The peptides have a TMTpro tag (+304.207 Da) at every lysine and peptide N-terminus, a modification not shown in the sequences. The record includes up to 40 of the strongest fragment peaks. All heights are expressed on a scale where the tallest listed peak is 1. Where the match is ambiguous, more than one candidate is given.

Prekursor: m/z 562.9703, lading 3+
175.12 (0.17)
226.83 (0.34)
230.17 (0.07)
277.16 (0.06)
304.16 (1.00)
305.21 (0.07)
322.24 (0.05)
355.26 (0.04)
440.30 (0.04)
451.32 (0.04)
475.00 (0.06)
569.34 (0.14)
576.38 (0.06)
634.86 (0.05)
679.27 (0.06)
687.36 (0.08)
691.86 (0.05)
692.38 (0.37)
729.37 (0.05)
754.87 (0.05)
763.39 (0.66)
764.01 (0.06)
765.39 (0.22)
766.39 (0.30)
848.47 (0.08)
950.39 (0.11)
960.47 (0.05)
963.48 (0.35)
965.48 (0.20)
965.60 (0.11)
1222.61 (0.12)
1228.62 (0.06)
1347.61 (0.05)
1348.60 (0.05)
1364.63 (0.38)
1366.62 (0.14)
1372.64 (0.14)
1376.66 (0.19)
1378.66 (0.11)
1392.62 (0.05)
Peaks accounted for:
  175.12 y1
  304.16 y2
  679.27 y5
  950.39 y8
  440.30 b3²⁺
  569.34 b5²⁺
  634.86 b6²⁺
  692.38 b7²⁺
  305.21 cleaved tag
Candidate peptides:
1) KAAEEMDER (99%)
PTMs: only the fixed ones
Calculated mass: 1685.8904 Da
Intensity explained: 32%
Bonds covered: 7 of 8
Measured neutral mass: 1685.889 Da
Residues whose order the peaks leave open: none

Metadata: Protease used: trypsin. Spectrometer: Orbitrap Fusion Lumos.